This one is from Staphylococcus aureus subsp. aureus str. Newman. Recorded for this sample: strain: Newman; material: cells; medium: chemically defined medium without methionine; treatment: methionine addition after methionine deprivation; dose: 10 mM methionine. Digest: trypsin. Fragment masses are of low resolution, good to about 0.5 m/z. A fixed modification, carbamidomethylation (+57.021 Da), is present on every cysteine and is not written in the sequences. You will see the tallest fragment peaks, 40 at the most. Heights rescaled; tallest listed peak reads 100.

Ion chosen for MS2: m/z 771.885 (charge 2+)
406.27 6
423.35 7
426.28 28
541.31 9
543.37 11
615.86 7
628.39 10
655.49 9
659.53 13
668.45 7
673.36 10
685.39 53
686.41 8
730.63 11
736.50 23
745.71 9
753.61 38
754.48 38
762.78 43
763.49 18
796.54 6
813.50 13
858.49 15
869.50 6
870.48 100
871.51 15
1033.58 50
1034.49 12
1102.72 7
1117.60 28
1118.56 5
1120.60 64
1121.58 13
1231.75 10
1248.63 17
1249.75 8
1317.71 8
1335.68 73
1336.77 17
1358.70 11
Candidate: AK(+8)SQSYGQGSDQIR(+10), 99%
PTMs: a heavy SILAC label on K2 and a heavy SILAC label on R14; Molecular formula: C50[13C]12H101N15[15N]6O24; Bond coverage: 12 of 13; Protein: Type VII secretion system extracellular protein A (esxA, P0C046); Position in protein: 13-26
Explained peaks:
ion	m/z
b4-17	406.27
b4	423.35
y3	426.28
y4	541.31
y11-18^2+	615.86
y5	628.39
b6-18	655.49
y12-18^2+	659.53
b6	673.36
y6	685.39
y6 M+1	686.41
y13^2+	736.50
precursor-18^2+	762.78
y7-17	796.54
y7	813.50
b8	858.49
y8	870.48
y8 M+1	871.51
y9	1033.58
y9 M+1	1034.49
y10-18	1102.72
b11	1117.60
b11 M+1	1118.56
y10	1120.60
y10 M+1	1121.58
y11	1248.63
y11 M+1	1249.75
y12-18	1317.71
y12	1335.68
y12 M+1	1336.77
b13	1358.70